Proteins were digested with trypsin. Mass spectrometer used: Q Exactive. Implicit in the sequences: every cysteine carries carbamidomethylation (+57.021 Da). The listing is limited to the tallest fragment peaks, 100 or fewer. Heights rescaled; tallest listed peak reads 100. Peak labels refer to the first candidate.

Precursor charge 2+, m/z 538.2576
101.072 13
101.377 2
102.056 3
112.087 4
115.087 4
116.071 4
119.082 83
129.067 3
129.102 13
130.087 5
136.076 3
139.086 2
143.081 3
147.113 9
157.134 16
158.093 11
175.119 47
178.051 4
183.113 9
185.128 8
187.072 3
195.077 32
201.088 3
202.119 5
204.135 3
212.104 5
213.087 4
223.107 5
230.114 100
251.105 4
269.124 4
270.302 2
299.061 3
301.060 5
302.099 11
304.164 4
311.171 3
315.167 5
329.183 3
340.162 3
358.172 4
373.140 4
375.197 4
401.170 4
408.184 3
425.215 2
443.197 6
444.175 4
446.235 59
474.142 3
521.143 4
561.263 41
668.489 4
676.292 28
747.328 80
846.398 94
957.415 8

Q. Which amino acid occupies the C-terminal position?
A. R (arginine).

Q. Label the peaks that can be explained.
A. Q immonium 101.072; E immonium 102.056; R-NH3 immonium 112.087; int(AA-CO) 115.087; int(AA) 143.081; y1-NH3 158.093; y1 175.119; int(AD) 187.072; int(AE) 201.088; a2 202.119; b2-H2O 212.104; b2-NH3 213.087; b2 230.114; int(ADD) 302.099; y2 304.164; b3-H2O 311.171; b3 329.183; y3-NH3 358.172; y3 375.197; int(VADD) 401.170; y4 446.235; y5 561.263; y6 676.292; y7 747.328; y8 846.398

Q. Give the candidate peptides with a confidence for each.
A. TQVADDAAER [firm]

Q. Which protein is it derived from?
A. F420-0--gamma-glutamyl ligase (FUT82_04200, A0A0B7GWU1, Treponema phagedenis), residues 347 to 356.

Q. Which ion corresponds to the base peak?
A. The peak at m/z 230.114 is b2: the first 2 residues (TQ), charge 1+.

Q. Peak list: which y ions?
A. y1, y2, y3, y4, y5, y6, y7 and y8.

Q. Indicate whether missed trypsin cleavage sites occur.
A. No missed sites.